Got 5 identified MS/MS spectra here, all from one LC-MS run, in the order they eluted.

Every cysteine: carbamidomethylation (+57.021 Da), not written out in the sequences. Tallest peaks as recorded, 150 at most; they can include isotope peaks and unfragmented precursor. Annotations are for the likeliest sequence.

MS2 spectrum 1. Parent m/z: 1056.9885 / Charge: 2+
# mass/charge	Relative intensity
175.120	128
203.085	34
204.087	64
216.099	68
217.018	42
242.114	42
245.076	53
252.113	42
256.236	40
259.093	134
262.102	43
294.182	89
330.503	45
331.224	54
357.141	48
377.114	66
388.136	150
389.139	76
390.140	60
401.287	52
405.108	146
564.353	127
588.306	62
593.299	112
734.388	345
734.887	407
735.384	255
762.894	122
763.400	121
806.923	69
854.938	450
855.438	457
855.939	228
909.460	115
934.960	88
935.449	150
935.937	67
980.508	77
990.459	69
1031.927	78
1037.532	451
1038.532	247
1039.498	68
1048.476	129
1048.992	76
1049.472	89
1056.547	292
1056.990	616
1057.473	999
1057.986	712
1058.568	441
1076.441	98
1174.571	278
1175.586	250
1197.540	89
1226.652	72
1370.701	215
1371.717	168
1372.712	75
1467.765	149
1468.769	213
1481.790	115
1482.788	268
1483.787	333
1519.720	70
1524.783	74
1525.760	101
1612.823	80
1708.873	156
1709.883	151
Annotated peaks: y1 at 175.12, y3 at 401.29, y4 at 564.35, y7 at 909.46, y8 at 980.51, y9 at 1037.53, y10 at 1174.57, y12 at 1370.70, y13 at 1467.77, y13(2+) at 734.39, y14 at 1524.78, y14(2+) at 762.89, y16 at 1708.87, y16(2+) at 854.94, y17(2+) at 934.96, b2 at 245.08, b3 at 405.11, b10 at 1076.44, y18-18(2+) at 990.46, a3 at 377.11, precursor-17(2+) at 1048.48, precursor(2+) at 1056.99, internal GAS at 216.10, internal PSG at 242.11, internal EE at 259.09, internal PPV at 294.18, y13(2+)+i at 734.89, y13(2+)+2i at 735.38, y14(2+)+i at 763.40, y16(2+)+i at 855.44, y16(2+)+2i at 855.94, y9+i at 1038.53, y13+i at 1468.77, y16+i at 1709.88
Shortlist:
- DECPSGPPVHGASEEYLLR - 99%
Chemical formula: C90H137N25O32S
Calculated mass: 2111.9582 Da
Explained intensity: 54%
Cleavages seen: 12 of 18

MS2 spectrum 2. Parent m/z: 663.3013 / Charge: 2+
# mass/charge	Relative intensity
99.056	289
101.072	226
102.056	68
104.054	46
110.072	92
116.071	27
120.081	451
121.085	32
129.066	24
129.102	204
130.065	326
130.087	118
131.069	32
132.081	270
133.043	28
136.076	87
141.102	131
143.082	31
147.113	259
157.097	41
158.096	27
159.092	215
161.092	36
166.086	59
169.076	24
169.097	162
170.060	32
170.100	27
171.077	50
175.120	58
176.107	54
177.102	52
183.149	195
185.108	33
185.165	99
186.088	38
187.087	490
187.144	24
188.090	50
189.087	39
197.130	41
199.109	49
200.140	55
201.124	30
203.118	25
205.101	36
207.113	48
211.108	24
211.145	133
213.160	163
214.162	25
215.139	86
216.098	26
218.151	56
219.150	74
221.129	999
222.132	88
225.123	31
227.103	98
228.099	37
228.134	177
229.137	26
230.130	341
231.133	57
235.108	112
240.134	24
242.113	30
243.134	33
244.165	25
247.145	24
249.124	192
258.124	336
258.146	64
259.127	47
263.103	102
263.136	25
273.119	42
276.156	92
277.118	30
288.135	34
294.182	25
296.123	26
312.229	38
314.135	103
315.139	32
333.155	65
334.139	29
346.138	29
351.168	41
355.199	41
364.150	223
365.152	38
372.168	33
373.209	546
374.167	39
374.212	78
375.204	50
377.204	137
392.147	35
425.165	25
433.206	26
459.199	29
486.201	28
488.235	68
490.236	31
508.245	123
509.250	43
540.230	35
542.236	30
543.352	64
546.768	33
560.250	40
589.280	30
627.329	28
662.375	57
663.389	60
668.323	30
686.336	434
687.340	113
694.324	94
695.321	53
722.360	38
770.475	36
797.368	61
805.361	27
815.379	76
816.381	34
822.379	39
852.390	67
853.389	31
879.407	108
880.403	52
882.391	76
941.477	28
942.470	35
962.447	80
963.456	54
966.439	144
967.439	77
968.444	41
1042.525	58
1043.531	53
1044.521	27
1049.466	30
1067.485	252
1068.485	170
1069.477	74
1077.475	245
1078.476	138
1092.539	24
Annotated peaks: y1 at 147.11, y2 at 276.16, y3 at 373.21, y4 at 488.24, y5 at 589.28, y6 at 686.34, y7 at 815.38, y8 at 962.45, y9 at 1077.48, b2 at 249.12, b3 at 364.15, y1-18 at 129.10, y1-17 at 130.09, y2-18 at 258.15, y3-18 at 355.20, y6-18 at 668.32, y7-18 at 797.37, b3-18 at 346.14, a2 at 221.13, internal PTD-18 at 296.12, internal PTD at 314.14, internal DFE at 392.15, internal PTDPE at 540.23, immonium E at 102.06, immonium F at 120.08, immonium F+i at 121.09, a2+i at 222.13, internal PTD+i at 315.14, b3+i at 365.15, y3+i at 374.21, y6+i at 687.34, y7+i at 816.38, y8+i at 963.46, y9+i at 1078.48
Shortlist:
- TFDFEPTDPEK - 99%
Chemical formula: C60H84N12O22
Calculated mass: 1324.5823 Da
Explained intensity: 37%
Cleavages seen: 9 of 10

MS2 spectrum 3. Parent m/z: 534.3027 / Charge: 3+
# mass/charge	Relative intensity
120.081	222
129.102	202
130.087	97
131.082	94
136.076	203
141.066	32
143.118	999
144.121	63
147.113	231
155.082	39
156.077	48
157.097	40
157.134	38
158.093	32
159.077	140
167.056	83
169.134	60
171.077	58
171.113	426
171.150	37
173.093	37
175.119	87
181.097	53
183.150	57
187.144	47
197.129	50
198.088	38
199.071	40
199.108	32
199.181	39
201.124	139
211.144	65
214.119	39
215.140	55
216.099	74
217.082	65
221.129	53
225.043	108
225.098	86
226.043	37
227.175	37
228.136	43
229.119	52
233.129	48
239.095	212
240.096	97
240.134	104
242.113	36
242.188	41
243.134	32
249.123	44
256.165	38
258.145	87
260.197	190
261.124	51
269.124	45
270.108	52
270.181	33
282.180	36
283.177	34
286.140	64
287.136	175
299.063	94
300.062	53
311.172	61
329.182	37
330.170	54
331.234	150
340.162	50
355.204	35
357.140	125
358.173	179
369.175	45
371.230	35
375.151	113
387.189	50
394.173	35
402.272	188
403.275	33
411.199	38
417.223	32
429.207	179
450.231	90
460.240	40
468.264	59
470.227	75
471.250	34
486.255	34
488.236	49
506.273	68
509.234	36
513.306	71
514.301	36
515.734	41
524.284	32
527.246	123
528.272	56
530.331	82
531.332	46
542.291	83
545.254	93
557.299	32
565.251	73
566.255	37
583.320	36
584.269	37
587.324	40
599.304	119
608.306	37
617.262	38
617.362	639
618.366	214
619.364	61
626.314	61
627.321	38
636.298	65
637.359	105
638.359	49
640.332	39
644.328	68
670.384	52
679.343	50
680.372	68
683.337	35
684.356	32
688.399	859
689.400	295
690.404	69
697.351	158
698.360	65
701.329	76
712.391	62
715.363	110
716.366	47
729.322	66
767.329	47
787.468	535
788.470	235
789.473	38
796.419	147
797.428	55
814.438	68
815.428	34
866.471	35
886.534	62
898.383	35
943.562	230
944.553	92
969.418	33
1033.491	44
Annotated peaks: y1 at 147.11, y2 at 260.20, y3 at 331.23, y4 at 402.27, y5 at 530.33, y6 at 617.36, y7 at 688.40, y8 at 787.47, y9 at 886.53, y10 at 943.56, b2 at 171.11, b3 at 258.15, b4 at 329.18, b6 at 545.25, b8 at 715.36, b9 at 814.44, y1-18 at 129.10, y1-17 at 130.09, y2-18 at 242.19, y5-17 at 513.31, y7-18 at 670.38, b3-18 at 240.13, b4-18 at 311.17, b6-18 at 527.25, b7-18 at 640.33, b8-18 at 697.35, b9-18 at 796.42, a2 at 143.12, internal SA-28 at 131.08, internal SA-18 at 141.07, internal AT-18 at 155.08, internal GV at 157.10, internal SA at 159.08, internal AT at 173.09, internal SQ-18 at 198.09, internal TD-18 at 199.07, internal LS at 201.12, internal SQ at 216.10, internal TD at 217.08, internal DL at 229.12, internal GVV at 256.17, internal ASQ-18 at 269.12, internal LGV at 270.18, internal DLG at 286.14, internal ASQ at 287.14, internal ASQA at 358.17, internal SATD at 375.15, internal TDLG at 387.19, a2+i at 144.12, y4+i at 403.28, y5+i at 531.33, y6+i at 618.37, y6+2i at 619.36, y7+i at 689.40, y7+2i at 690.40, b8-18+i at 698.36, b8+i at 716.37, y8+i at 788.47, y8+2i at 789.47, b9-18+i at 797.43
Shortlist:
- GLSATDLGVVASQAALK - 99%
Chemical formula: C69H121N19O24
Calculated mass: 1599.8832 Da
Explained intensity: 62%
Cleavages seen: 14 of 16

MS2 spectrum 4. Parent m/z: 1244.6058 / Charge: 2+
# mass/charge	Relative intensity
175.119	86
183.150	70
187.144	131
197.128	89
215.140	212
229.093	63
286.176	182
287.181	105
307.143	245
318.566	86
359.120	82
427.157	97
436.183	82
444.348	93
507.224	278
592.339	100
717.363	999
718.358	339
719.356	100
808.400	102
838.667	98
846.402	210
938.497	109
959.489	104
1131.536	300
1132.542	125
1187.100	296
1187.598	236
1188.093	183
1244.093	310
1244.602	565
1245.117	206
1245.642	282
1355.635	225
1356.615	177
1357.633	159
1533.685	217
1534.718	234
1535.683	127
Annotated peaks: y2 at 307.14, y3 at 436.18, y4 at 507.22, y6 at 717.36, y7 at 846.40, y8 at 959.49, y10 at 1131.54, y13 at 1533.69, b2 at 215.14, b3 at 286.18, b2-18 at 197.13, b9-17 at 938.50, a2 at 187.14, precursor(2+) at 1244.60, internal NN at 229.09, y10+i at 1132.54
Shortlist:
- TLALTNNNICELGDIEPLAECK - 90%
Chemical formula: C104H174N28O38S2
Calculated mass: 2487.1985 Da
Explained intensity: 51%
Cleavages seen: 10 of 21

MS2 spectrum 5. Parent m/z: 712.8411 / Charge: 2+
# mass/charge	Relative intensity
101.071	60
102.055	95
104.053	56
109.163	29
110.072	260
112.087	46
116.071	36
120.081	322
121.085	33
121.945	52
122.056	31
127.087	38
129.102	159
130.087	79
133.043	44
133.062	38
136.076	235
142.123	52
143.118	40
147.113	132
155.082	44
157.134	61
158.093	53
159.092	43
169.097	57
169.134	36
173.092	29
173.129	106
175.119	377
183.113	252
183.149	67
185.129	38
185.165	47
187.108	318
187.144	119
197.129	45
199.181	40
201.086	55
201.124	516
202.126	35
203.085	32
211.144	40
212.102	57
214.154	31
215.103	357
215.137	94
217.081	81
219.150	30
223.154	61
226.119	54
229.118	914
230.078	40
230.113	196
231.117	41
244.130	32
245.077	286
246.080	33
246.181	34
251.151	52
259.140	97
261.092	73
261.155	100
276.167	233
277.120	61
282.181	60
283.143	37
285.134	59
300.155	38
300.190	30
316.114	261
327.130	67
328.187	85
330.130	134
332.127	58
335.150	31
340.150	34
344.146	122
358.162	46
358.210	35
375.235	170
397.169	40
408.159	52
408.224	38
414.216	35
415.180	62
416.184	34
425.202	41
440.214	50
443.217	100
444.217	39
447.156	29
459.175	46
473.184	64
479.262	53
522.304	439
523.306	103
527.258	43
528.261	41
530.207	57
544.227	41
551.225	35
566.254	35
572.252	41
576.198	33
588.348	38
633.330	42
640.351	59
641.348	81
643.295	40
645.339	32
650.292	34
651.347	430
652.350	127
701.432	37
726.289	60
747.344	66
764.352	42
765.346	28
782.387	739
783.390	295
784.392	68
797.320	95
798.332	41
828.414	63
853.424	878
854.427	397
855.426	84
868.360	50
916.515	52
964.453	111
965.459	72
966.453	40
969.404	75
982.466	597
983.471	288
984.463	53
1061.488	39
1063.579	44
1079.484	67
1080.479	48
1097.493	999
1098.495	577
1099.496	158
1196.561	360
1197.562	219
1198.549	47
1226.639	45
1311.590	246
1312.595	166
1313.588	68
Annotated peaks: y1 at 175.12, y2 at 276.17, y3 at 375.24, y4 at 522.30, y5 at 651.35, y6 at 782.39, y7 at 853.42, y8 at 982.47, y9 at 1097.49, y10 at 1196.56, y11 at 1311.59, b2 at 229.12, b3 at 328.19, b4 at 443.22, b5 at 572.25, b6 at 643.30, y1-17 at 158.09, y2-17 at 259.14, y3-17 at 358.21, y5-18 at 633.33, y8-18 at 964.45, y9-18 at 1079.48, b4-18 at 425.20, a2 at 201.12, a3 at 300.19, internal EA-28 at 173.09, internal DV-28 at 187.11, internal EA at 201.09, internal AM at 203.09, internal DV at 215.10, internal DE-28 at 217.08, internal DE at 245.08, internal ME at 261.09, internal EF at 277.12, internal DEA at 316.11, internal DVD at 330.13, internal EAM at 332.13, internal VDE at 344.15, internal MEF at 408.16, internal VDEA at 415.18, internal DEAM at 447.16, internal DVDE at 459.18, immonium E at 102.06, immonium M at 104.05, immonium R-17 at 112.09, immonium F at 120.08, immonium F+i at 121.09, a2+i at 202.13, internal DE+i at 246.08, internal VDEA+i at 416.18, b4+i at 444.22, y4+i at 523.31, y5+i at 652.35, y6+i at 783.39, y6+2i at 784.39, y7+i at 854.43, y7+2i at 855.43, y8-18+i at 965.46, y8+i at 983.47, y9-18+i at 1080.48, y9+i at 1098.50, y9+2i at 1099.50, y10+i at 1197.56, y11+i at 1312.60, y11+2i at 1313.59
Shortlist:
- LDVDEAMEFVTR - 99%
Chemical formula: C61H97N15O22S
Calculated mass: 1423.6653 Da
Explained intensity: 72%
Cleavages seen: 11 of 11

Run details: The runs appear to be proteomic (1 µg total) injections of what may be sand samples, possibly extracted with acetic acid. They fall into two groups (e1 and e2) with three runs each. For digestion, trypsin was used. Method used for fragmentation: HCD.